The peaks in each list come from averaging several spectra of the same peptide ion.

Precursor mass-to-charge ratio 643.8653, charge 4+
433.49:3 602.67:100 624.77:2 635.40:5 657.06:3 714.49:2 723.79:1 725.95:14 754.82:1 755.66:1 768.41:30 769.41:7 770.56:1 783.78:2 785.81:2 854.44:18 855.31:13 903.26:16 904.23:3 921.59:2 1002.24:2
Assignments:
m/z 921.59: y5
m/z 725.95: y7^2
m/z 854.44: y9^2
m/z 903.26: y10^2
m/z 602.67: y10^3
m/z 657.06: y11^3
m/z 768.41: b4
m/z 769.41: b4+i
Sequence: (itraq8)-VSNYPPC(cam)PK(itraq8)PEMIK(itraq8) 90%
Monoisotopic mass: 2571.4321 Da; Share of listed intensity explained: 83%; Cleavages seen: 5 of 13; Protein match: 1-aminocyclopropane-1-carboxylate oxidase 2 (ACO2, Q41931); Order taken from the database: V1-N3, P6-C7, P8-K9, P10-K14

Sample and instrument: Derived from Arabidopsis thaliana. Fragmentation type: CID. Low-resolution MS/MS; allow 0.5 m/z on fragment masses.